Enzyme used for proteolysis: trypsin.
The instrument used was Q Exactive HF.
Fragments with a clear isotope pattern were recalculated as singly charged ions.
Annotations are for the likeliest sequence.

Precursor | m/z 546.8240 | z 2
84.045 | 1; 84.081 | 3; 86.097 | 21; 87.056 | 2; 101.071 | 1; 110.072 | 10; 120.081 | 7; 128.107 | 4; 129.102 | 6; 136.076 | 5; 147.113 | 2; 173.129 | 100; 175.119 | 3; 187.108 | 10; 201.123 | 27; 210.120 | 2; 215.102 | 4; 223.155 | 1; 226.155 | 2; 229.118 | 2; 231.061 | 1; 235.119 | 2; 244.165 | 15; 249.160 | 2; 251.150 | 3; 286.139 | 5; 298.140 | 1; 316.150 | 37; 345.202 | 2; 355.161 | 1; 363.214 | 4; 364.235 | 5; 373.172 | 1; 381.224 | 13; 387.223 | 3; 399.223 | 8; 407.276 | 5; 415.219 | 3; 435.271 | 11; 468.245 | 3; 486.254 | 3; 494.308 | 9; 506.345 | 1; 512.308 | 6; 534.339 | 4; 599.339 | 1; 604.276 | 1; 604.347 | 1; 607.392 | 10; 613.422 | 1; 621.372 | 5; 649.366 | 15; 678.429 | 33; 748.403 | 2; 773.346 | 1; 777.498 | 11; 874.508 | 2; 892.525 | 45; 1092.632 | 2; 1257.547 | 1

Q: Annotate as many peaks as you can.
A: {"147.113": "y1", "244.165": "y2", "381.224": "y3", "494.308": "y4", "607.392": "y5", "678.429": "y6", "777.498": "y7", "892.525": "y8", "201.123": "b2", "316.150": "b3", "415.219": "b4", "486.254": "b5", "599.339": "b6", "129.102": "y1-H2O", "226.155": "y2-H2O", "363.214": "y3-H2O", "874.508": "y8-H2O", "298.140": "b3-H2O", "468.245": "b5-H2O", "173.129": "a2", "387.223": "a4", "187.108": "DV-CO internal", "215.102": "DV internal", "223.155": "LH-CO internal", "229.118": "ID internal", "235.119": "HP internal", "251.150": "LH internal", "286.139": "DVA internal", "364.235": "ILH internal", "399.223": "IDVA internal", "435.271": "AILH internal", "84.081": "Imm-K-NH3", "86.097": "Imm-L/I", "110.072": "Imm-H"}

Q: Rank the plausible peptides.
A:
- SIDVAILHPK: 0.99

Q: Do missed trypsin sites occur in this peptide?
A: None present.

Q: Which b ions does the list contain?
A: b2, b3, b4, b5 and b6.